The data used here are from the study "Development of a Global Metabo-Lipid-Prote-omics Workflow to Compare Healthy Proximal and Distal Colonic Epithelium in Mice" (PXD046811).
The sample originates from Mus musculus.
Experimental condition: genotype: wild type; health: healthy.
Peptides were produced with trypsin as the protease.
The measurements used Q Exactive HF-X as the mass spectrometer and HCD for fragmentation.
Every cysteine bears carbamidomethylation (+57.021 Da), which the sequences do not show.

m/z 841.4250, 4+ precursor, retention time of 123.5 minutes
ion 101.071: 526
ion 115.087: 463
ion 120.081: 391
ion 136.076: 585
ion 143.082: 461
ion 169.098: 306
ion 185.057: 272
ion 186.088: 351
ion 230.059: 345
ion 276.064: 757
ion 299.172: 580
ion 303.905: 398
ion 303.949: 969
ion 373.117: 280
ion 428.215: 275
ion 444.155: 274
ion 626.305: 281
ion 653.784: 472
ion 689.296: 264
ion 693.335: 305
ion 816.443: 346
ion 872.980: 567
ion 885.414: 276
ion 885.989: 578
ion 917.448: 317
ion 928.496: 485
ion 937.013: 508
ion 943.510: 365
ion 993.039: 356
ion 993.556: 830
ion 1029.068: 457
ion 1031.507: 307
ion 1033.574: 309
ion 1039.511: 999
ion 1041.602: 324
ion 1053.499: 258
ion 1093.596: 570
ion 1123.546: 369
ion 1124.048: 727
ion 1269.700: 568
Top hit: AAQEDKAGNYEEALQLYQHAVQYFLHVVK (90%)
Calculated monoisotopic mass: 3361.6731 Da
Precursor mass error: -0.7 ppm
Intensity explained: 46%
Bonds covered: 10 of 28
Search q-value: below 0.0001
Protein match: Vacuolar protein sorting-associated protein 4B (Vps4b, P46467)
Position in protein: 18-46
Organism: Mus musculus
Assigned peaks:
ion 101.071: 526 (imm. Q)
ion 115.087: 463 (a2)
ion 120.081: 391 (imm. F)
ion 136.076: 585 (imm. Y)
ion 143.082: 461 (b2)
ion 169.098: 306 (?)
ion 185.057: 272 (?)
ion 186.088: 351 (?)
ion 230.059: 345 (?)
ion 276.064: 757 (?)
ion 299.172: 580 (int(AVQ))
ion 303.905: 398 (?)
ion 303.949: 969 (?)
ion 373.117: 280 (?)
ion 428.215: 275 (?)
ion 444.155: 274 (?)
ion 626.305: 281 (?)
ion 653.784: 472 (b12^2)
ion 689.296: 264 (b13^2)
ion 693.335: 305 (?)
ion 816.443: 346 (y13^2)
ion 872.980: 567 (y14^2)
ion 885.414: 276 (b9)
ion 885.989: 578 (?)
ion 917.448: 317 (?)
ion 928.496: 485 (y15-17^2)
ion 937.013: 508 (y15^2)
ion 943.510: 365 (?)
ion 993.039: 356 (?)
ion 993.556: 830 (y16^2)
ion 1029.068: 457 (y17^2)
ion 1031.507: 307 (y26^3)
ion 1033.574: 309 (y8)
ion 1039.511: 999 (?)
ion 1041.602: 324 (?)
ion 1053.499: 258 (?)
ion 1093.596: 570 (y18^2)
ion 1123.546: 369 (?)
ion 1124.048: 727 (?)
ion 1269.700: 568 (?)